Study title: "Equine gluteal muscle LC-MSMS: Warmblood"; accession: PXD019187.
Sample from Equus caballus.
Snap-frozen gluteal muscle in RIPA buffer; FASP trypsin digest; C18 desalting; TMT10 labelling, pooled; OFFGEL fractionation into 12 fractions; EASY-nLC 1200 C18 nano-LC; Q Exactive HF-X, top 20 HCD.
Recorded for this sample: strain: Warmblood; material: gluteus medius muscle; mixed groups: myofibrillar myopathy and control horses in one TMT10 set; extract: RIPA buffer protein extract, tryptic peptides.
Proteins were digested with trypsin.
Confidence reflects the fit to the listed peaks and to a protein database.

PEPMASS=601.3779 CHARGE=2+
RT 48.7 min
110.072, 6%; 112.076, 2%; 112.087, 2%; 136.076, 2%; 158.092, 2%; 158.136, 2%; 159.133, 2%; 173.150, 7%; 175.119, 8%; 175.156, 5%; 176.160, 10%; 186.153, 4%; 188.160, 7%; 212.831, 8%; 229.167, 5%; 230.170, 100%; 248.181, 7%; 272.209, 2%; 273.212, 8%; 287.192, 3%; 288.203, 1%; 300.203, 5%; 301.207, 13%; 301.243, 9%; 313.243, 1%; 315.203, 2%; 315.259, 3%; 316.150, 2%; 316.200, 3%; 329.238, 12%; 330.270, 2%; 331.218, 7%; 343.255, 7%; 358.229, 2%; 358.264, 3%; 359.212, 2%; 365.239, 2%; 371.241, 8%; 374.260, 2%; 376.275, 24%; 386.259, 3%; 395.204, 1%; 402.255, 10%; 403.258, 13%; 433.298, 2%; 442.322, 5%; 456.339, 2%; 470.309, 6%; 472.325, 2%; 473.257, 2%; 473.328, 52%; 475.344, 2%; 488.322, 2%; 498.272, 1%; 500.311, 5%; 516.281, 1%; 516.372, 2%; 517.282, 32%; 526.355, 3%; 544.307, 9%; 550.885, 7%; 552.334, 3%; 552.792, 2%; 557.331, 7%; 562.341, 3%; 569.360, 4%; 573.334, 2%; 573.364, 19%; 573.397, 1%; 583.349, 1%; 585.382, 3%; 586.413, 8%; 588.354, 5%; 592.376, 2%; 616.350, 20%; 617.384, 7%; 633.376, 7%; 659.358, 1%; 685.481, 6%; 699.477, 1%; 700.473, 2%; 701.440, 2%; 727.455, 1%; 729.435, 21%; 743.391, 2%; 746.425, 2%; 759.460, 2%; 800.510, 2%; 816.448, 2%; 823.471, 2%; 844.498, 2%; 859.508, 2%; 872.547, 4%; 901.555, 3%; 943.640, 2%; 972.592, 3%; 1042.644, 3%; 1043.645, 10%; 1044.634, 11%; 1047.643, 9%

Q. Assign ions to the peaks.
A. 376.275 (y(1)), 473.328 (y(2)), 586.413 (y(3)), 685.481 (y(4)), 800.510 (y(5)), 901.555 (y(6)), 301.207 (b(1)), 402.255 (b(2)), 517.282 (b(3)), 616.350 (b(4)), 729.435 (b(5)), 358.264 (y(1)-H2O), 273.212 (a(1)), 374.260 (a(2)), 588.354 (a(4)), 701.440 (a(5)), 592.376 (precursor-H2O 2+), 316.150 (TDV internal), 230.170 (cleaved tag)

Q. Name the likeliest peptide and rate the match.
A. (tmt)-ATDVLPK(tmt)
Confidence in the match: 99%
Next best: -

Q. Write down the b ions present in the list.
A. b1, b2, b3, b4 and b5.